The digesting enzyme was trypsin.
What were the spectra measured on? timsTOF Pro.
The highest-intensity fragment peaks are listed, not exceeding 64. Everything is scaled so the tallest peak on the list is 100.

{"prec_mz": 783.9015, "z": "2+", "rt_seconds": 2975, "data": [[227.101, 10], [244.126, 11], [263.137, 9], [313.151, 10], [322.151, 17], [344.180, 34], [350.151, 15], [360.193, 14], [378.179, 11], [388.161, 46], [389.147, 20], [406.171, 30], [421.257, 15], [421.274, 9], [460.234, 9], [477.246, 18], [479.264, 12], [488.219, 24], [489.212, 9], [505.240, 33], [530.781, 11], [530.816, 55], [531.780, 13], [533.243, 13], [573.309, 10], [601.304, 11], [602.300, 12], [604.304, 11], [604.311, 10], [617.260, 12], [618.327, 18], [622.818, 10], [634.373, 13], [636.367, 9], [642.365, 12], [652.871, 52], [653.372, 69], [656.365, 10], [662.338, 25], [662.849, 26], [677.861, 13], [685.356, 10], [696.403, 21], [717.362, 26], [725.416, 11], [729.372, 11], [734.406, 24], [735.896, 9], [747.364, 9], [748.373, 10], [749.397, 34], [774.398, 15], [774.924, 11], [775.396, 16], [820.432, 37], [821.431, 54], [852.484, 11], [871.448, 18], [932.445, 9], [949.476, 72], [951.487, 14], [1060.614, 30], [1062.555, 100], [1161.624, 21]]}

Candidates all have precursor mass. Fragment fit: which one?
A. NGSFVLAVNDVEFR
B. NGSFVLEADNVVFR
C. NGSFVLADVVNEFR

B fits best.

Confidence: confident
Fragment annotation: 378.179 is a(4); 388.161 is b(4)-18; 389.147 is b(4)-17; 406.171 is b(4); 421.257 is y(3); 477.246 is a(5); 488.219 is b(5)-17; 505.240 is b(5); 531.780 is y(9)^2; 601.304 is b(6)-17; 618.327 is b(6); 634.373 is y(5); 747.364 is b(7); 749.397 is y(6); 775.396 is precursor-17^2; 820.432 is y(7); 932.445 is y(8)-17; 949.476 is y(8); 1062.555 is y(9); 1161.624 is y(10)